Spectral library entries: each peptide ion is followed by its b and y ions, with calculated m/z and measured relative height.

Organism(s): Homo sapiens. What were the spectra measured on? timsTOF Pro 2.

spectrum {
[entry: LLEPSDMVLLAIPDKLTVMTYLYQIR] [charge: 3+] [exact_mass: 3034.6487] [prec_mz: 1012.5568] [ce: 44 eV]
pk 1405.248 0.36 "y24++"
pk 1340.726 0.30 "y23++"
pk 1292.200 0.42 "y22++"
pk 1191.170 0.63 "y20++"
pk 1182.644 0.38 "b11"
pk 1087.560 0.41 "y8"
pk 1019.574 0.64 "y17++"
pk 998.523 0.70 "b9"
pk 963.032 0.55 "y16++"
pk 956.520 0.19 "y7"
pk 885.439 0.58 "b8"
pk 870.971 0.50 "y14++"
pk 855.472 0.33 "y6"
pk 356.218 1.00 "b3"
}

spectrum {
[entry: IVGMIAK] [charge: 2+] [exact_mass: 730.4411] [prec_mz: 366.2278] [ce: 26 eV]
pk 618.364 0.30 "y6"
pk 519.296 1.00 "y5"
pk 401.222 0.42 "b4"
pk 270.181 0.45 "b3"
pk 218.150 0.47 "y2"
pk 213.160 0.52 "b2"
}

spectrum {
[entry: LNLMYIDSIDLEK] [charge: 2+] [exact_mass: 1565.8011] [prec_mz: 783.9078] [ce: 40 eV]
pk 1339.681 0.18 "y11"
pk 1226.597 0.52 "y10"
pk 1178.576 0.19 "b10"
pk 1095.557 0.35 "y9"
pk 932.494 1.00 "y8"
pk 819.409 0.67 "y7"
pk 748.406 0.59 "b6"
pk 704.383 0.58 "y6"
pk 635.322 0.75 "b5"
pk 504.266 0.43 "y4"
pk 472.259 0.77 "b4"
pk 341.218 0.83 "b3"
}

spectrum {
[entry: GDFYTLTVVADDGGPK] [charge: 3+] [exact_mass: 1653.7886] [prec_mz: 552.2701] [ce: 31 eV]
pk 996.504 0.08 "b9"
pk 897.435 0.11 "b8"
pk 857.436 0.43 "y9"
pk 799.391 0.12 "y15++"
pk 798.367 0.28 "b7"
pk 758.368 1.00 "y8"
pk 429.222 0.25 "y9++"
pk 379.688 0.22 "y8++"
pk 301.187 0.17 "y3"
}

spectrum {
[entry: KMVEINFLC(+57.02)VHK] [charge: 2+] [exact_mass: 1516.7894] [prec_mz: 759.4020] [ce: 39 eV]
pk 1389.702 0.57 "y11"
pk 1258.661 0.32 "y10"
pk 1159.593 0.65 "y9"
pk 1030.550 0.37 "y8"
pk 975.533 0.80 "b8"
pk 917.466 0.43 "y7"
pk 715.381 0.83 "b6"
pk 656.355 0.73 "y5"
pk 601.338 1.00 "b5"
pk 543.271 0.50 "y4"
}

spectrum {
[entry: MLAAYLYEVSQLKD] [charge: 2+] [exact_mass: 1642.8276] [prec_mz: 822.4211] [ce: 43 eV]
pk 1512.794 0.06 "y13"
pk 1399.710 0.18 "y12"
pk 1328.673 0.20 "y11"
pk 1257.636 0.45 "y10"
pk 1141.560 0.06 "b10"
pk 1094.573 0.42 "y9"
pk 1054.528 0.22 "b9"
pk 981.489 1.00 "y8"
pk 955.459 0.28 "b8"
pk 826.417 0.34 "b7"
pk 818.425 0.44 "y7"
pk 689.383 0.36 "y6"
pk 663.353 0.21 "b6"
pk 590.314 0.47 "y5"
pk 550.269 0.44 "b5"
pk 503.282 0.21 "y4"
pk 387.206 0.51 "b4"
pk 375.224 0.20 "y3"
pk 316.169 0.29 "b3"
pk 262.140 0.20 "y2"
pk 245.132 0.03 "b2"
}

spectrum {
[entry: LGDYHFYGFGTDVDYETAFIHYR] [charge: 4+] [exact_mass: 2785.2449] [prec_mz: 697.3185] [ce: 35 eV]
pk 1373.580 0.27 "b12"
pk 1314.611 0.37 "y10"
pk 1199.584 0.39 "y9"
pk 1157.505 0.54 "b10"
pk 1101.002 0.32 "y18++"
pk 1100.484 0.17 "b9"
pk 1036.521 0.34 "y8"
pk 1027.468 0.67 "y17++"
pk 953.415 0.31 "b8"
pk 945.936 0.43 "y16++"
pk 907.478 0.33 "y7"
pk 896.394 0.43 "b7"
pk 843.892 0.38 "y14++"
pk 815.381 0.26 "y13++"
pk 806.431 0.51 "y6"
pk 794.341 0.42 "b14++"
pk 764.857 0.67 "y12++"
pk 735.394 1.00 "y5"
pk 733.330 0.55 "b6"
pk 707.344 0.41 "y11++"
pk 687.293 0.44 "b12++"
pk 657.809 0.46 "y10++"
pk 629.780 0.15 "b11++"
pk 600.296 0.55 "y9++"
pk 588.325 0.44 "y4"
pk 586.262 0.24 "b5"
pk 518.764 0.39 "y8++"
pk 475.241 0.75 "y3"
pk 449.203 0.36 "b4"
pk 448.701 0.29 "b7++"
pk 368.200 0.25 "y5++"
pk 338.182 0.53 "y2"
pk 286.140 0.47 "b3"
}

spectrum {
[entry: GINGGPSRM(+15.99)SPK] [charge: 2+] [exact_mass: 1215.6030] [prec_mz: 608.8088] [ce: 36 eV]
pk 973.452 0.63 "b10"
pk 932.462 0.84 "y9"
pk 886.420 0.53 "b9"
pk 721.366 1.00 "y6"
pk 478.233 0.09 "y4"
pk 331.198 0.74 "y3"
pk 244.166 0.78 "y2"
}